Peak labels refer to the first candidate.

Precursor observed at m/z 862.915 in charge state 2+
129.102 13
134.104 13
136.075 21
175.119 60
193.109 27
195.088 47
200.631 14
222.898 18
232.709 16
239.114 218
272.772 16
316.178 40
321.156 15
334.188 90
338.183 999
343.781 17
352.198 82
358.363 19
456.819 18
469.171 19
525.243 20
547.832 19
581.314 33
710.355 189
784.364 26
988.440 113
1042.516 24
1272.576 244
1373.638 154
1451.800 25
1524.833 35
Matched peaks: Y immonium = 136.075, y1 = 175.119, int(TH) = 239.114, y2-NH3 = 321.156, b3-H2O = 334.188, y2 = 338.183, b3 = 352.198, y5 = 710.355, y7 = 988.440, y11 = 1373.638
Best candidate: ITHTGQVYDEKDYR
Est. probability: 0.99
Mods: none
Share of listed intensity explained: 73%
Cleavages seen: 5 of 13
Order taken from the database: I1-H3, T4-V7, Y8-D9, E10-D12

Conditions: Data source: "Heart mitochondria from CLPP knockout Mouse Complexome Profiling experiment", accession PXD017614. Taxonomy: Mus musculus. Recorded for this sample: material: heart mitochondria; extract: digitonin, BN-PAGE gel slices. The digestion used trypsin. Instrument: Q Exactive. Where isotope peaks gave a fragment's charge, it was converted to its singly charged m/z.